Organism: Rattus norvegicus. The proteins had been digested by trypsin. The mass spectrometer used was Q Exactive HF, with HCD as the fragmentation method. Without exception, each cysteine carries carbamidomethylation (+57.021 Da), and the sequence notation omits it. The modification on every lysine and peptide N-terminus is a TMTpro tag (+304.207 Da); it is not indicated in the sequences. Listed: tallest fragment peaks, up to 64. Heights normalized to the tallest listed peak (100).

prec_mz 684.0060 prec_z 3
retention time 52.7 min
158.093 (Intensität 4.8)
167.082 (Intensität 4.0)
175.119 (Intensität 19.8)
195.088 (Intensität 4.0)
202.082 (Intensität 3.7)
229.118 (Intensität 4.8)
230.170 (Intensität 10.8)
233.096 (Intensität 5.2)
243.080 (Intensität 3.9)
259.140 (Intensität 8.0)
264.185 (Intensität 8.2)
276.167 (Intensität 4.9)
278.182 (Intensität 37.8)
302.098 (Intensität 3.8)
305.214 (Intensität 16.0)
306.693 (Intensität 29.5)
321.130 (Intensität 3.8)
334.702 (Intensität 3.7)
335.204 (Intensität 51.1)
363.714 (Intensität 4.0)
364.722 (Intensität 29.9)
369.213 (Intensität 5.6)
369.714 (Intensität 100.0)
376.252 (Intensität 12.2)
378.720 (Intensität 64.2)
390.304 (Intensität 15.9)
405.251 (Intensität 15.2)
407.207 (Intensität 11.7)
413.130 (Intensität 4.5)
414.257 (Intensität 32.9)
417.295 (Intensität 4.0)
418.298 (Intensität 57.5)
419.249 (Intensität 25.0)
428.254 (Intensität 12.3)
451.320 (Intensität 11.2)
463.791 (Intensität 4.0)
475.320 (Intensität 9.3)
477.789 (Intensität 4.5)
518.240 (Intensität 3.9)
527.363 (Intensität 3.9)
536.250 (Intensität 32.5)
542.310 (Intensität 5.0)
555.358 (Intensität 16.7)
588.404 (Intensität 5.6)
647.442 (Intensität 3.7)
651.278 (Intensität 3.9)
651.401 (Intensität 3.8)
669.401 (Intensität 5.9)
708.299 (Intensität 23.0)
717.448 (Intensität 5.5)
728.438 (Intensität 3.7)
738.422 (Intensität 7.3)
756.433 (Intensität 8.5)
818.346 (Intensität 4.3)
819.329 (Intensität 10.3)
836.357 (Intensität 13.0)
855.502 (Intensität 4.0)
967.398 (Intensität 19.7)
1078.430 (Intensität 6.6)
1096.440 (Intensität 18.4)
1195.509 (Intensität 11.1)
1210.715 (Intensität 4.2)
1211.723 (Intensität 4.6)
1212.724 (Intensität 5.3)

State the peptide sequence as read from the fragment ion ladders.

The neutral mass is 2048.996 Da for the 3+ precursor at m/z 684.0060.

y ions in order from the C-terminus, measured from water plus a proton (19.018):
y1 175.119: +156.101 = R
y2 276.167: +101.048 = T
y3 407.207: +131.040 = M
y4 536.250: +129.043 = E
y5 651.278: +115.028 = D
y6 708.299: +57.021 = G
y7 836.357: +128.058 = Q
y8 967.398: +131.041 = M
y9 1096.440: +129.042 = E
y10 1195.509: +99.069 = V
Remaining mass between the last y ion and MH+: 854.49 = residues not identified by this step

b series, N-terminal end first, starting from the mass of a proton (1.007):
b1 418.298: +417.291 = L/I with the terminal +304.21
b2 555.358: +137.060 = H
b? 669.401: +114.043 = a gap consistent with N, or G + G
b? 756.433: +87.032 = S
b? 855.502: +99.069 = V

What the steps support is LH[114.043]SVVEMQGDEMTR; they leave the rest open. Mass does not tell L from I, so L stands for either.

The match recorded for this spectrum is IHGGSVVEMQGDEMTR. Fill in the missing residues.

114.043 Da is GG, whose residues add up to 114.043.
The peptide's calculated mass is 2048.994 Da.

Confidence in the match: confident, 99%
Fragment matches: y1 at 175.119, y2 at 276.167, y3 at 407.207, y4 at 536.250, y5 at 651.278, y6 at 708.299, y7 at 836.357, y8 at 967.398, y9 at 1096.440, y10 at 1195.509, b1 at 418.298, b2 at 555.358, b2^2 at 278.182, b3^2 at 306.693, b4 at 669.401, b4^2 at 335.204, b5 at 756.433, b5^2 at 378.720, b6 at 855.502, b6^2 at 428.254, b7^2 at 477.789, b8^2 at 542.310, y1-NH3 at 158.093, y2-NH3 at 259.140, y4-H2O at 518.240, y7-H2O at 818.346, y7-NH3 at 819.329, y9-H2O at 1078.430, b5-H2O at 738.422, b5-H2O^2 at 369.714, b6-H2O^2 at 419.249, a1 at 390.304, a2 at 527.363, a5 at 728.438, HG internal at 195.088, GGS internal at 202.082, VE internal at 229.118, MT internal at 233.096, GDE internal at 302.098, tag ion at 305.214